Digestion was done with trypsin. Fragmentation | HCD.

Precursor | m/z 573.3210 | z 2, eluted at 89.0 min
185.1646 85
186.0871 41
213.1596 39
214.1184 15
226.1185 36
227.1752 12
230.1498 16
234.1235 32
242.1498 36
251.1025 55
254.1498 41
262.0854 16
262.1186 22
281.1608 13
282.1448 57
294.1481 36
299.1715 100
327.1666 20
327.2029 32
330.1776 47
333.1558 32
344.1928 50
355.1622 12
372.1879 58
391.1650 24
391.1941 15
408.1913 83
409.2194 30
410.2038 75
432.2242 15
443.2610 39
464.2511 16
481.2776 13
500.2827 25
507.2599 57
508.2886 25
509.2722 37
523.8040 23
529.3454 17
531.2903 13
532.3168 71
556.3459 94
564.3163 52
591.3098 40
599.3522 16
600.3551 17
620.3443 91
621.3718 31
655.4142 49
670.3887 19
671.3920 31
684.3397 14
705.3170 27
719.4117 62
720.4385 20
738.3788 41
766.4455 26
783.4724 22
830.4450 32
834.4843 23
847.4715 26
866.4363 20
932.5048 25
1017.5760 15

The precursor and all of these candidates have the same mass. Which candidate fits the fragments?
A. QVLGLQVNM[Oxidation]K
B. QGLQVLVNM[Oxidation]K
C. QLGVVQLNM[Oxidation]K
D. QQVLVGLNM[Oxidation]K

Answer: B (QGLQVLVNM[Oxidation]K).

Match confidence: very high, 99%
Peak labels:
  186.0871 b2
  214.1184 int VN
  230.1498 y2-CH4SO
  242.1498 int LQ
  262.0854 int NM[Oxidation]
  281.1608 b3-H2O
  282.1448 b3-NH3
  294.1481 y2
  299.1715 b3
  344.1928 y3-CH4SO
  391.1650 y3-NH3
  408.1913 y3
  409.2194 b4-H2O
  410.2038 b4-NH3
  443.2610 y4-CH4SO
  507.2599 y4
  508.2886 b5-H2O
  509.2722 b5-NH3
  556.3459 y5-CH4SO
  564.3163 precursor-H2O++
  620.3443 y5
  621.3718 b6-H2O
  655.4142 y6-CH4SO
  719.4117 y6
  720.4385 b7-H2O
  783.4724 y7-CH4SO
  830.4450 y7-NH3
  834.4843 b8-H2O
  847.4715 y7
  1017.5760 y9
Probably co-isolated: LVNFAVKPQQ [z=2] - b2 213.1596, b3 327.2029, y3 372.1879, y4 500.2827, y5 599.3522, y6 670.3887